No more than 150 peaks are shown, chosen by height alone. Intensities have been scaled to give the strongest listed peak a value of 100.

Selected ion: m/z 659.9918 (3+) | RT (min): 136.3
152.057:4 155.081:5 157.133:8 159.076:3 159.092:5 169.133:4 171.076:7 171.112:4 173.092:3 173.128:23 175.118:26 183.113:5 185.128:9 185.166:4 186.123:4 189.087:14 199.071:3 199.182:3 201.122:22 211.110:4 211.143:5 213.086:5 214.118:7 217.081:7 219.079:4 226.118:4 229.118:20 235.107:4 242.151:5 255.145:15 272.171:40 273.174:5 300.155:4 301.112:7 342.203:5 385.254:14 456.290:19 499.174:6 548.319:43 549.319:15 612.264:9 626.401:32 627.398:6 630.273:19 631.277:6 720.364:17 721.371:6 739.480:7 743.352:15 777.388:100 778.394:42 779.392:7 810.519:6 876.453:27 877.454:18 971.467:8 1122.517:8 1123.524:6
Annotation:
mz,ion
175.12,y1 +R
272.17,y2 +P
385.25,y3 +I
548.32,y4 +Y
720.36,y6 +GD
777.39,y7 +G
876.45,y8 +V
1122.52,y10 +DM
217.08,b2 +SE
630.27,b7
743.35,b8 +I
971.47,b10 +LD
255.15,y2-NH3
199.07,b2-H2O
499.17,b6-H2O
612.26,b7-H2O
189.09,a2
201.12,internal DL-CO
211.14,internal IP
214.12,internal VGG
229.12,internal DL
300.16,internal ADL
301.11,internal GGAD
342.20,internal DLI
273.17,y2 13C
549.32,y4 13C
631.28,b7 13C
721.37,y6 13C
778.39,y7 13C
779.39,y7 13C2
877.45,y8 13C
1123.52,y10 13C
Suggested sequence: SEGGADLILDMVGGDYIPR, probability 99%
Monoisotopic mass: 1976.9513 Da
Mass error: +1.1 ppm
Bonds covered: 12 of 18
Protein's organism: Ruegeria pomeroyi
Measured neutral mass: 1976.954 Da
Residues whose order the peaks leave open: S1-E2, G3-L7, G14-D15

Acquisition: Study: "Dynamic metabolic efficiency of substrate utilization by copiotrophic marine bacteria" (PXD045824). Species listed for the study: Alteromonas macleodii and Ruegeria pomeroyi DSS-3. Conditions of this sample: strain: DSS-3; material: cells; medium: acetate. The peptides come from proteins digested with trypsin. Acquisition instrument: Orbitrap Fusion.